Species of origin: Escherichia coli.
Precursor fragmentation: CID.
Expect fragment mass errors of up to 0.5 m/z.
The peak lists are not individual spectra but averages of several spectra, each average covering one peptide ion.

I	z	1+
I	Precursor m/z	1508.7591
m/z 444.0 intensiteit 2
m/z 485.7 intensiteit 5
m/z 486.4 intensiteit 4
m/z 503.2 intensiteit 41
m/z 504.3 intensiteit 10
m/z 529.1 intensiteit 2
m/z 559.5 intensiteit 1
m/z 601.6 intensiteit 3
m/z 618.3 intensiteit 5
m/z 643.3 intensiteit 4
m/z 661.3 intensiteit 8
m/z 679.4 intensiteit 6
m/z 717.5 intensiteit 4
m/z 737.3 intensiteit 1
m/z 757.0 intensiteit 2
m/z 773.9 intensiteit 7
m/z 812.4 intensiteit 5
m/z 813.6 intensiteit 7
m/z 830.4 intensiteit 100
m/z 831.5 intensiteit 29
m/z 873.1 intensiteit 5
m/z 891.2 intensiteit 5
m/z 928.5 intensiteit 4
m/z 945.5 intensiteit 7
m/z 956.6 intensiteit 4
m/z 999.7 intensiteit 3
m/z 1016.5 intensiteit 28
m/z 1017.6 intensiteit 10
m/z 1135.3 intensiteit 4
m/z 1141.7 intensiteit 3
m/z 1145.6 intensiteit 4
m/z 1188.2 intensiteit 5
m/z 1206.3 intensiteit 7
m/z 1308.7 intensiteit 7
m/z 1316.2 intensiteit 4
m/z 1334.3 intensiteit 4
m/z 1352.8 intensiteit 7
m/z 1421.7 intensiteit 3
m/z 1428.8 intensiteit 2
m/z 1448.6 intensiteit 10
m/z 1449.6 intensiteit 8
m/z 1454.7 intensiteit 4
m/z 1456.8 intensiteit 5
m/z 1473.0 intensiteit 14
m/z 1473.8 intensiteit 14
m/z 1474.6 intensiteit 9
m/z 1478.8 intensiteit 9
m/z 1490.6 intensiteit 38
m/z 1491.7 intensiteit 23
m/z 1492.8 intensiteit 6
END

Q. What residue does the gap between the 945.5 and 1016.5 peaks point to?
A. The gap equals 71.0 and corresponds to alanine (A), which has a residue mass of 71.0.

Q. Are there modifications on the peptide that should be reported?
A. Modifications to report: none.

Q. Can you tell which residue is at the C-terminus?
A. The residue is arginine (R).

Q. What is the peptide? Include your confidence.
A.
- SLYEADLVDEAKR [99%]

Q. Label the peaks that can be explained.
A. 503.2 y4+; 504.3 y4+ isotope; 661.3 b6-H2O+; 830.4 y7+; 831.5 y7+ isotope; 945.5 y8+; 1016.5 y9+; 1017.6 y9+ isotope; 1421.7 y12+; 1490.6 precursor-H2O+

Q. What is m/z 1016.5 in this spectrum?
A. For m/z 1016.5, the assignment is y9+: the last 9 residues (ADLVDEAKR), charge 1+.